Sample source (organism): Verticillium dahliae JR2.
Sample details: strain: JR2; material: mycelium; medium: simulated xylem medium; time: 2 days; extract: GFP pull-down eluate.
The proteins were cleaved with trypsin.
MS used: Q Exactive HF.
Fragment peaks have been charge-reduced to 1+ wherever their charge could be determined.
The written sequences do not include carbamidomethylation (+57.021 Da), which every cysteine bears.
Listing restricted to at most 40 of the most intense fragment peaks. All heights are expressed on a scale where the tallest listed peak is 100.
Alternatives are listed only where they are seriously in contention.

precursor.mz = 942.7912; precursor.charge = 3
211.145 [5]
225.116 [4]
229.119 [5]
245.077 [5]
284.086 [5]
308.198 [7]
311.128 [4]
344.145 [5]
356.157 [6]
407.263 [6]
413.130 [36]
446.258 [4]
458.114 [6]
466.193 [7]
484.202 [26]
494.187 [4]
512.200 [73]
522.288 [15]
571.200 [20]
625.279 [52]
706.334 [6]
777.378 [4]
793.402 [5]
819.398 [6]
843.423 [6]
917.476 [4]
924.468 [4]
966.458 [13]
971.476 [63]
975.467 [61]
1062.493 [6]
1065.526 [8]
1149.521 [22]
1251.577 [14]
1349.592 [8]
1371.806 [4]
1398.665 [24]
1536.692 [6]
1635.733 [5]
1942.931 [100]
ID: (-17.03)-QGDEVLFLPPIVDAAESSPTAATQCAR
Certainty: probable
PTMs: cyclisation to pyroglutamate on the N-terminus; Molecular formula: C122H192N32O43S; Calculated mass: 2825.3542 Da; Precursor error: -0.8 ppm; Matched intensity: 63%; Organism: Verticillium dahliae; Measured neutral mass: 2825.352 Da; Stretches of unproven order: Q1-D3, F7-L8, P9-A14, A15-E16, P19-T20, A22-R27
Assigned peaks: 211.15 (int LP) | 229.12 (int EV) | 245.08 (int DE) | 284.09 (b3) | 308.20 (int LPP) | 344.15 (int DEV) | 407.26 (int PPIV) | 413.13 (b4) | 484.20 (a5) | 494.19 (b5-H2O) | 512.20 (b5) | 522.29 (int PPIVD) | 625.28 (b6) | 706.33 (y6) | 777.38 (y7) | 971.48 (y19 2+) | 975.47 (y9) | 1062.49 (y10) | 1149.52 (y11) | 1349.59 (y13)